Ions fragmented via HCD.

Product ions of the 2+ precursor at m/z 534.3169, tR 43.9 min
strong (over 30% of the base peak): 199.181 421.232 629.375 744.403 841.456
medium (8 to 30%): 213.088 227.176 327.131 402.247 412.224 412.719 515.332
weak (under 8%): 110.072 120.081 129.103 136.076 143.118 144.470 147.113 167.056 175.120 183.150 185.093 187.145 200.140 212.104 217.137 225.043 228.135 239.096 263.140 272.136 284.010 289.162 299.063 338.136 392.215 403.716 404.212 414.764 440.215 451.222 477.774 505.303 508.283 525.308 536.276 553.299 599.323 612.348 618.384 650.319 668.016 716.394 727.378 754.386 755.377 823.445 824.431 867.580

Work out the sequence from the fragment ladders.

A precursor at m/z 534.3169 with charge 2+ means a neutral mass of 1066.619 Da.

y series, read from the C-terminus, starting from water plus a proton (19.018):
y1 175.120: +156.102 = R
y2 289.162: +114.042 = N
y3 402.247: +113.085 = L/I
y4 515.332: +113.085 = L/I
y5 629.375: +114.043 = N
y6 744.403: +115.028 = D
y7 841.456: +97.053 = P
Intact peptide (MH+) less the final y ion: 226.17 = tentatively L/I + L/I

Start at 1.007 (a proton) and follow the b series from the N-terminus:
b2 227.176: +226.169 = tentatively L/I + L/I
b 553.299: +326.123 = tentatively Y + Y

Partial sequence: [226.169]PDNLLNR. L = Leu or Ile.

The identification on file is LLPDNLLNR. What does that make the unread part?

226.169 = LL (calculated 226.168)
The peptide's calculated mass is 1066.613 Da.

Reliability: 99%
Peak labels: [(175.120, "y1"), (185.093, "int PD-CO"), (199.181, "a2"), (200.140, "int NL-CO"), (213.088, "int PD"), (227.176, "b2"), (228.135, "int NL"), (272.136, "y2-NH3"), (289.162, "y2"), (327.131, "int PDN"), (402.247, "y3"), (412.224, "y7-H2O++"), (412.719, "y7-NH3++"), (421.232, "y7++"), (440.215, "int LPDN"), (477.774, "y8++"), (515.332, "y4"), (525.308, "prec-H2O++"), (536.276, "b5-NH3"), (553.299, "b5"), (612.348, "y5-NH3"), (629.375, "y5"), (727.378, "y6-NH3"), (744.403, "y6"), (823.445, "y7-H2O"), (824.431, "y7-NH3"), (841.456, "y7")]